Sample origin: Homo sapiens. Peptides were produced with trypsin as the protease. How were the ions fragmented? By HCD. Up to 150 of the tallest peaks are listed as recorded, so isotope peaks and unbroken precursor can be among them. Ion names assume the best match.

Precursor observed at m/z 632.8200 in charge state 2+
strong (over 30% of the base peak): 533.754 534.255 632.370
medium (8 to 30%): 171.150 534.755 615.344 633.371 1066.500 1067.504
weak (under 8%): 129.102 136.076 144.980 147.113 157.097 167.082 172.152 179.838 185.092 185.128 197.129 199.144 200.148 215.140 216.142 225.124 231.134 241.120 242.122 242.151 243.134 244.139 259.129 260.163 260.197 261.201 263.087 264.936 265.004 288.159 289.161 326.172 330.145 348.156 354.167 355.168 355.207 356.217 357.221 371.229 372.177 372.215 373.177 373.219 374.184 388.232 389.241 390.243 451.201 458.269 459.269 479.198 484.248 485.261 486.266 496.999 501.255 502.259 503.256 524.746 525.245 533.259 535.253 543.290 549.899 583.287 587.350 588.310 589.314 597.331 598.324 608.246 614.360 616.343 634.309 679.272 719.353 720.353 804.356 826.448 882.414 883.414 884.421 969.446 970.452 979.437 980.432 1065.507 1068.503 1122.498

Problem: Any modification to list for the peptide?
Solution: Yes - deamidation on Q7.

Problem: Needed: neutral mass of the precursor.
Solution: 1263.625 Da, calculated as (m/z − 1.00728) × 2.

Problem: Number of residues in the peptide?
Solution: 11 residues.

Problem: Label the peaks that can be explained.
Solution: 289.16 (y2 +NR); 388.23 (y3 +V); 459.27 (y4 +A); 588.31 (y5 +Q[Deamidated]); 719.35 (y6 +M); 882.41 (y7 +Y); 969.45 (y8 +S); 1066.50 (y9 +P); 533.75 (y9²⁺); 583.29 (y10²⁺ +V); 199.14 (b2 +VV); 524.75 (y9-H2O²⁺); 171.15 (a2); 157.10 (internal PS-CO); 167.08 (internal PS-H2O); 185.09 (internal PS); 197.13 (internal VP); 330.15 (internal PSY-H2O); 348.16 (internal PSY); 479.20 (internal PSYM); 679.27 (internal PSYMQ[Deamidated]A); 136.08 (imm. Y); 172.15 (a2 M+1); 200.15 (b2 M+1); 525.25 (y9-H2O²⁺ M+1); 534.26 (y9²⁺ M+1); 534.76 (y9²⁺ M+2); 535.25 (y9²⁺ M+3); 589.31 (y5 M+1); 720.35 (y6 M+1); 883.41 (y7 M+1); 884.42 (y7 M+2); 970.45 (y8 M+1); 1067.50 (y9 M+1); 1068.50 (y9 M+2)

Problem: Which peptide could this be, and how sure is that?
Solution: VVPSYMQ[Deamidated]AVNR
Certainty: 99%

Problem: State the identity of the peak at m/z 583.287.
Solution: Assignment for m/z 583.287: y10²⁺, i.e. the last 10 residues (VPSYMQAVNR), charge 2+.

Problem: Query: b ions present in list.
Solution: b2.

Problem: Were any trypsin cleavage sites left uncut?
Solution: Missed sites: 0.

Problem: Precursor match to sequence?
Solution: Theory gives m/z 632.8214; the error is then -2.1 ppm.